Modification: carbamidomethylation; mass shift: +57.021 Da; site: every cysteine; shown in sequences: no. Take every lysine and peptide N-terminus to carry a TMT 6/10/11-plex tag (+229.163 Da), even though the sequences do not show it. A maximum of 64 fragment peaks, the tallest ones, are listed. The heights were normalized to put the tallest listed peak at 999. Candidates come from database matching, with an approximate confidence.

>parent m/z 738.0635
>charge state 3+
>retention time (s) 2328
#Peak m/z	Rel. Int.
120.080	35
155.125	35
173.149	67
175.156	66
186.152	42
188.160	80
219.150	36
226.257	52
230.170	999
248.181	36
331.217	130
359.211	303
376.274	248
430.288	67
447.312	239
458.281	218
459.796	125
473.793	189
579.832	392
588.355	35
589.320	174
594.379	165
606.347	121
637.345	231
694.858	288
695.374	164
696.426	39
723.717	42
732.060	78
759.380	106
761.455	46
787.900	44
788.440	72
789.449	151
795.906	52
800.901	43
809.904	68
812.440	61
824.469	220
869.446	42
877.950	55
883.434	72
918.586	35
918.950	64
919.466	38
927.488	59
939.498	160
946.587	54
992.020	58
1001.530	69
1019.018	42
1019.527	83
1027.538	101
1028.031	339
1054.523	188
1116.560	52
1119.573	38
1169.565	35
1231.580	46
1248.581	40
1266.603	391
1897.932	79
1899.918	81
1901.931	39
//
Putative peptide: EVMKPDDDETFAK
Estimated probability: 99%
Other contenders: none
PTMs: only the fixed ones; Mass error: -0.7 ppm; Share of listed intensity explained: 68%; Cleavages seen: 11 of 12; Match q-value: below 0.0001; Source protein: Supervillin (SVIL, O95425); Residues: 1298-1310; Organism: Homo sapiens; Measured neutral mass: 2211.169 Da; Order taken from the database: P5-D6
Peaks accounted for: 120.080 is immonium F | 230.170 is cleaved tag | 331.217 is a1 | 359.211 is b1 | 376.274 is y1 | 430.288 is a2 | 447.312 is y2 | 458.281 is b2 | 473.793 is b4 2+ | 579.832 is b6 2+ | 589.320 is b3 | 594.379 is y3 | 637.345 is b7 2+ | 694.858 is b8 2+ | 732.060 is p-H2O 3+ | 759.380 is b9 2+ | 800.901 is b10-H2O 2+ | 809.904 is b10 2+ | 812.440 is y10 2+ | 824.469 is y5 | 869.446 is y11-NH3 2+ | 877.950 is y11 2+ | 883.434 is b11 2+ | 918.950 is b12 2+ | 927.488 is y12 2+ | 939.498 is y6 | 1054.523 is y7 | 1248.581 is y9-H2O | 1266.603 is y9

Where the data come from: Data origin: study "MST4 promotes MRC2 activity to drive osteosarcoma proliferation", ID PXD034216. Derived from Homo sapiens. Experimental condition: strain: SaOS-2; material: osteosarcoma cells; tmt mix: MST4 overexpression and empty vector control, three replicates each. The peptides come from proteins digested with trypsin. Measured on Orbitrap Fusion (HCD).